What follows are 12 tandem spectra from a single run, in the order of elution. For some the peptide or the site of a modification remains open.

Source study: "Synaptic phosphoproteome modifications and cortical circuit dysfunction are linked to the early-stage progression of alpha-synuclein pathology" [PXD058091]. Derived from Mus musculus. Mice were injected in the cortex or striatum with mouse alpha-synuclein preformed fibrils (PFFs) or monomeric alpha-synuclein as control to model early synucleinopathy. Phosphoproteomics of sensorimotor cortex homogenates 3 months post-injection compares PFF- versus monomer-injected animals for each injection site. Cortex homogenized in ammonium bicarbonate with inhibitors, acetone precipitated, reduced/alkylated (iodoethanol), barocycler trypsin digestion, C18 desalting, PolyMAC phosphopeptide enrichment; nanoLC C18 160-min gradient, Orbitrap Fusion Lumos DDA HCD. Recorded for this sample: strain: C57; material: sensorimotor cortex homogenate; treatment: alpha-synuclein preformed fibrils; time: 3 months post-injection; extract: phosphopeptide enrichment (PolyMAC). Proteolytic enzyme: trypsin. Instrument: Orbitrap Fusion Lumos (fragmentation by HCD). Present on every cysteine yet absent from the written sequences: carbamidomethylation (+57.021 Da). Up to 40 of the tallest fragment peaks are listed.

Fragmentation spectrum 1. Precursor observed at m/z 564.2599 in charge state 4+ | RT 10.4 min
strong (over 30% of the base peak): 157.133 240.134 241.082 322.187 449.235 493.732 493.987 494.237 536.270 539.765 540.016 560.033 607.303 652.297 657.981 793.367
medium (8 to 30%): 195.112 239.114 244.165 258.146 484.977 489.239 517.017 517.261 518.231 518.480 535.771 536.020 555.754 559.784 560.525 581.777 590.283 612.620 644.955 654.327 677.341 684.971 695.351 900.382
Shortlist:
- ALHTCS(+79.97)PTKKEQGEASSSQK (70%)
- ALHTCSPT(+79.97)KKEQGEASSSQK (10%)
- ALHT(+79.97)CSPTKKEQGEASSSQK (10%)
The site of the modification is ambiguous.
Peak labels for the first candidate: {"y(5)": 536.270, "y(6)": 607.303, "p-H3PO4 4+ isotope": 540.016, "a(2)": 157.133, "p-H3PO4 4+": 539.765, "y(4)": 449.235, "b(3)": 322.187, "y(8)": 793.367, "y(6)-NH3": 590.283, "y(17) 3+": 644.955, "y(18) 4+": 518.231, "y(13)-H2O 2+": 695.351, "y(2)-NH3": 258.146, "internal HT": 239.114, "y(18) 4+ isotope": 518.480}

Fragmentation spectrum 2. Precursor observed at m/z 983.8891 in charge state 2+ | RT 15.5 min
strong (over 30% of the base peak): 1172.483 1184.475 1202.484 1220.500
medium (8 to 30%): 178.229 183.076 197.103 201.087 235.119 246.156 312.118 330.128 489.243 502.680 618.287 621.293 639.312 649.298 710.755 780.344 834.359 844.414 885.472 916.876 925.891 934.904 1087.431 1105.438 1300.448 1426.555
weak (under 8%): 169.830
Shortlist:
- EAELSHPS(+79.97)SDSEENEAR (50%)
- EAELSHPSS(+79.97)DSEENEAR (40%)
The site of the modification is ambiguous.
Peak labels for the first candidate: {"y(11)-H3PO4": 1202.484, "y(7)": 834.359, "p-H3PO4 2+": 934.904, "y(2)": 246.156, "b(6)-H2O": 649.298, "b(3)": 330.128, "b(3)-H2O": 312.118, "y(4)": 489.243, "y(5)": 618.287, "internal HP": 235.119, "y(10)-H3PO4": 1105.438, "b(2)-H2O": 183.076, "y(12)-NH3 2+": 710.755, "b(2)": 201.087}

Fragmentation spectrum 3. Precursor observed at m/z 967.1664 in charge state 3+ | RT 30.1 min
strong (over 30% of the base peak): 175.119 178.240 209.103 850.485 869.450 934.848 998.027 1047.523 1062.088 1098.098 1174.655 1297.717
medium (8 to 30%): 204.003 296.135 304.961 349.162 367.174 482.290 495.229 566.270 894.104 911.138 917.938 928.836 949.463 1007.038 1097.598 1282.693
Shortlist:
- AHSAQIAKPIRPGHYPASS(+79.97)PTAVHAVR (80%)
- AHSAQIAKPIRPGHYPAS(+79.97)SPTAVHAVR (10%)
The site of the modification is ambiguous.
Peak labels for the first candidate: {"b(2)": 209.103, "y(8)": 850.485, "y(1)": 175.119, "y(19)-H3PO4 2+": 998.027, "y(20)-H3PO4 2+": 1062.088, "b(3)": 296.135, "y(21)-H3PO4 2+": 1097.598, "b(4)-H2O": 349.162, "b(4)": 367.174, "b(5)": 495.229, "y(4)": 482.290}

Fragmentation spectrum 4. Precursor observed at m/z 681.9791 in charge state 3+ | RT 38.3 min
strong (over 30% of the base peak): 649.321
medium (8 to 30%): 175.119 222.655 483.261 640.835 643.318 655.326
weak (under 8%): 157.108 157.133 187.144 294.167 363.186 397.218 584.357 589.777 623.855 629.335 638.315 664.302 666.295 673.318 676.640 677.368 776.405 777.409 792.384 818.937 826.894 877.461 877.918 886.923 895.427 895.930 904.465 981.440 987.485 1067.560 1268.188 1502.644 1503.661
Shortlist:
- RHS(+79.97)TSDLSDATFSDIRR (95%)
Precursor mass error: -0.8 ppm
Explained intensity: 72%
Bonds covered: 7 of 16
Peak labels: {"p-H3PO4 3+": 649.321, "y(8) 2+": 483.261, "y(3) 2+": 222.655, "y(1)": 175.119, "y(11) 2+": 640.835, "y(16)-H3PO4 2+ isotope": 895.930, "y(15)-H3PO4 2+": 826.894, "b(9)-H3PO4": 981.440, "b(6)-H3PO4": 666.295, "y(16)-H3PO4 2+": 895.427, "b(3)-H3PO4": 363.186, "y(14) 2+": 792.384, "y(5)-NH3": 629.335, "b(2)": 294.167, "b(14)-H3PO4": 1502.644, "y(6) 2+": 397.218, "y(6)-NH3": 776.405, "y(1)-H2O": 157.108}

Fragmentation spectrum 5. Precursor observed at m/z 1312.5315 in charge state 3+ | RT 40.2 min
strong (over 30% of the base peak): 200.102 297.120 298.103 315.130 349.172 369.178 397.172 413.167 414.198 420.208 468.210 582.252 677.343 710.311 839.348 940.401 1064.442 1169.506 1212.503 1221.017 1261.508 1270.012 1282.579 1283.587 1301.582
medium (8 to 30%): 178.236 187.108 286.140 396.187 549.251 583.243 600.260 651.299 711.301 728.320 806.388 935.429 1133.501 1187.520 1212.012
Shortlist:
- QADVADQQTTELPAENGETENQS(+79.97)PAS(+79.97)EEEKEAKSD (85%)
- QADVADQQTTELPAENGET(+79.97)ENQSPAS(+79.97)EEEKEAKSD (5%)
The site of the modification is ambiguous.
Precursor mass error: -1.6 ppm
Explained intensity: 71%
Bonds covered: 12 of 34
Peak labels for the first candidate: {"b(3)": 315.130, "y(12)-H3PO4": 1301.582, "b(4)-NH3": 397.172, "b(5)-NH3": 468.210, "b(3)-H2O": 297.120, "b(12)-H2O isotope": 1283.587, "b(2)": 200.102, "y(3)": 349.172, "y(4)": 420.208, "b(8)-NH3": 839.348, "b(3)-NH3": 298.103, "b(9)-NH3": 940.401, "b(12)-H2O": 1282.579, "b(7)-H2O": 710.311, "y(6)": 677.343, "b(4)": 414.198, "b(6)-H2O": 582.252, "b(11)-H2O": 1169.506, "y(10)-H3PO4": 1133.501, "b(6)": 600.260, "b(4)-H2O": 396.187, "b(7)-NH3": 711.301, "b(7)": 728.320, "y(5)": 549.251, "internal ADV": 286.140, "y(7)": 806.388, "b(11)": 1187.520, "y(12)-H3PO4 2+": 651.299, "y(8)": 935.429}

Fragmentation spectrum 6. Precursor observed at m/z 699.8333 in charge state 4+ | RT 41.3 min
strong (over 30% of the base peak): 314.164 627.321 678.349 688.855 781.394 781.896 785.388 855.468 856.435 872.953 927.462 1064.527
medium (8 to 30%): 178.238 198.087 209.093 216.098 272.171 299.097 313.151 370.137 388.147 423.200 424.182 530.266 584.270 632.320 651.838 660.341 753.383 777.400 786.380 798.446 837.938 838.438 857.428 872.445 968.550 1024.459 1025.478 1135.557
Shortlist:
- QPSQPTTSQS(+79.97)LGQLQAHAASAPGSNPR (40%)
- QPSQPTTS(+79.97)QSLGQLQAHAASAPGSNPR (30%)
- QPSQPTT(+79.97)SQSLGQLQAHAASAPGSNPR (15%)
- QPSQPT(+79.97)TSQSLGQLQAHAASAPGSNPR (10%)
The site of the modification is ambiguous.
Peak labels for the first candidate: {"y(6)": 627.321, "y(16) 2+ isotope": 781.896, "y(16) 2+": 781.394, "y(9)": 856.435, "y(10)": 927.462, "y(6) 2+": 314.164, "y(8)": 785.388, "y(11)": 1064.527, "y(14) 2+": 688.855, "y(18)-H3PO4 2+ isotope": 872.953, "b(3)": 313.151, "y(17) 2+ isotope": 838.438, "internal SQ": 216.098, "b(10)-H3PO4": 1024.459, "y(12)": 1135.557, "y(5)": 530.266, "b(4)-H2O": 423.200, "b(2)-NH3": 209.093, "y(18)-H3PO4 2+": 872.445, "b(4)-NH3": 424.182, "y(17) 2+": 837.938, "y(13) 2+": 632.320, "y(2)": 272.171, "internal SQ-H2O": 198.087}

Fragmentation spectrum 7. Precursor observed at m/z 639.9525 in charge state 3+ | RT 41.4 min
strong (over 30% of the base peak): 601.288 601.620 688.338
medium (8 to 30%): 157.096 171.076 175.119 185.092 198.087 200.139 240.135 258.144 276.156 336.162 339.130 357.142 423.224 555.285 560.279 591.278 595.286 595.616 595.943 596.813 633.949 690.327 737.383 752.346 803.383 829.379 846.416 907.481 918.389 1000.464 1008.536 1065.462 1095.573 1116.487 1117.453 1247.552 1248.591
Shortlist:
- QSGTAKIS(+79.97)FDDQHFEK (70%)
- QS(+79.97)GTAKISFDDQHFEK (20%)
- QSGT(+79.97)AKISFDDQHFEK (5%)
The site of the modification is ambiguous.
Peak labels for the first candidate: {"y(5)": 688.338, "y(6)": 803.383, "y(3)": 423.224, "y(2)": 276.156, "y(7)": 918.389, "y(2)-H2O": 258.144, "b(6)-H2O": 555.285, "b(9)": 1000.464, "y(10)-H3PO4": 1247.552, "y(15)-H3PO4 2+": 846.416, "b(4)-NH3": 357.142, "y(8)": 1065.462, "b(2)-H2O": 198.087, "y(4)": 560.279, "p-H2O 3+": 633.949, "y(5)-NH3 2+": 336.162}

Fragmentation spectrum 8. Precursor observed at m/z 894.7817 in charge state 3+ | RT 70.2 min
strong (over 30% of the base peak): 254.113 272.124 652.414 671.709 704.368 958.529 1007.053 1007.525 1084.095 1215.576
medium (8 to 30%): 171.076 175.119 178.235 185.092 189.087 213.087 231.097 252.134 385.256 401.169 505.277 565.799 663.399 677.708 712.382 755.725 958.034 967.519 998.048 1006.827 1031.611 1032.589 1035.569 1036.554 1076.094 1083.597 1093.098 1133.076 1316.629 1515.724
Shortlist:
- STTEPGPPGYSVS(+79.97)PPVPGRSPGLPIR (30%)
- STTEPGPPGYSVSPPVPGRS(+79.97)PGLPIR (25%)
The site of the modification is ambiguous.
Peak labels for the first candidate: {"y(6)": 652.414, "b(3)-H2O": 272.124, "y(22)-H3PO4 2+": 1083.597, "y(3)": 385.256, "y(1)": 175.119, "b(2)": 189.087, "b(2)-H2O": 171.076, "y(19)-H3PO4 2+": 958.034, "y(10)-NH3": 1032.589, "y(10)-H2O": 1031.611, "internal PGP": 252.134, "b(4)-H2O": 401.169, "y(13)-NH3 2+": 663.399}

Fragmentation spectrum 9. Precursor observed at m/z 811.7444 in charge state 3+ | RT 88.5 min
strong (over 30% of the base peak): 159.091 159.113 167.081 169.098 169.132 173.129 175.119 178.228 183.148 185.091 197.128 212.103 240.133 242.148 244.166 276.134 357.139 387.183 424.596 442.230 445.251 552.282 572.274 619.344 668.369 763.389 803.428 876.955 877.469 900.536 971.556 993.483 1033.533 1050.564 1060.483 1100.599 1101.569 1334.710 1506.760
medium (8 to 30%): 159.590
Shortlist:
- IS(+79.97)GETIFVTAPHEATAGIIGVNR (75%)
- ISGET(+79.97)IFVTAPHEATAGIIGVNR (10%)
The site of the modification is ambiguous.
Peak labels for the first candidate: {"y(13)": 1334.710, "y(1)": 175.119, "y(9)": 900.536, "y(11)": 1100.599, "y(10)": 971.556, "b(3)-H3PO4": 240.133, "y(4)": 445.251, "y(16) 2+": 803.428, "y(12) 2+": 619.344, "internal AGI": 242.148}

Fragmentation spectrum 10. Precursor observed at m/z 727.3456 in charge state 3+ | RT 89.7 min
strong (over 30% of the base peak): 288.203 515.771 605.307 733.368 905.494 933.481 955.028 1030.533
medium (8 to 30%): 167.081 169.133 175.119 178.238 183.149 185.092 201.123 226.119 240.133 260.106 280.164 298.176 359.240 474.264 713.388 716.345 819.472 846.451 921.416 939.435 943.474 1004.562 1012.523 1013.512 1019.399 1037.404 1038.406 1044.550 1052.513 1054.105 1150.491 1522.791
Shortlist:
- SNS(+79.97)PAHYSLLPSLQMDALR (70%)
- S(+79.97)NSPAHYSLLPSLQMDALR (25%)
The site of the modification is ambiguous.
Peak labels for the first candidate: {"y(9)": 1030.533, "y(2)": 288.203, "y(6)": 733.368, "y(8)": 933.481, "y(5)": 605.307, "y(9) 2+": 515.771, "y(7)": 846.451, "y(1)": 175.119, "y(3)": 359.240, "internal QM": 260.106, "b(9)-H2O": 1019.399, "b(10)": 1150.491, "internal PS": 185.092, "internal PS-H2O": 167.081, "y(9)-H2O": 1012.523, "internal LPS-H2O": 280.164, "b(10)-H3PO4": 1052.513, "b(9)-H3PO4": 939.435, "b(9) isotope": 1038.406, "internal LPS": 298.176, "y(4)": 474.264, "b(9)": 1037.404, "internal SL": 201.123, "y(9)-NH3": 1013.512, "y(6)-NH3": 716.345}

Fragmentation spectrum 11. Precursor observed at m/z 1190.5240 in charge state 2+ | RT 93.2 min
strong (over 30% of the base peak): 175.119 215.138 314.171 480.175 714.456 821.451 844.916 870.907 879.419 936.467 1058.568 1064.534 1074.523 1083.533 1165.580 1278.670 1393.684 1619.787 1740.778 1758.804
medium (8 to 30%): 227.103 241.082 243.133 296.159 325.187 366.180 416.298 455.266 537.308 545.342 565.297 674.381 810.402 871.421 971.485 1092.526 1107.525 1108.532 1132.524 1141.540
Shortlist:
- ELALS(+79.97)S(+79.97)PEDLTQDFEELKR (99%)
Precursor mass error: +2.1 ppm
Explained intensity: 57%
Bonds covered: 13 of 18
Peak labels: {"y(9)": 1165.580, "y(10)": 1278.670, "y(7)": 936.467, "y(6)": 821.451, "y(13)": 1619.787, "y(1)": 175.119, "y(8)": 1064.534, "y(11)": 1393.684, "y(14)-H3PO4 2+": 844.916, "a(2)": 215.138, "b(3)": 314.171, "b(2)": 243.133, "y(13) 2+": 810.402, "internal PE": 227.103, "b(3)-H2O": 296.159, "y(4)": 545.342, "y(3)": 416.298, "y(5)": 674.381, "p-H3PO4 2+": 1141.540}

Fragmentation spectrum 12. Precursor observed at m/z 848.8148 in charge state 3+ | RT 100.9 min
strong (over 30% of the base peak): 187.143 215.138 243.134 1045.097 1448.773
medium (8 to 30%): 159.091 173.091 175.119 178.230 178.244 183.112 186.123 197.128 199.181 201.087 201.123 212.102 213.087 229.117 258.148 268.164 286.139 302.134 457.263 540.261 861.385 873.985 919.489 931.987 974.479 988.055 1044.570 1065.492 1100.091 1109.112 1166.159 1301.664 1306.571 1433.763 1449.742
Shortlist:
- TLLEILDGKIFELTELRDNLAK (90%)
Precursor mass error: +0.6 ppm
Explained intensity: 53%
Bonds covered: 6 of 21
Peak labels: {"a(2)": 187.143, "b(2)": 215.138, "internal LE": 243.134, "y(12)": 1448.773, "y(19) 2+": 1109.112, "y(17) 2+": 988.055, "b(2)-H2O": 197.128, "b(4)": 457.263, "y(18) 2+": 1044.570, "y(2)-NH3": 201.123, "y(15) 2+": 873.985, "internal LD": 229.117, "internal GK": 186.123, "internal LDG": 286.139, "y(19)-H2O 2+": 1100.091}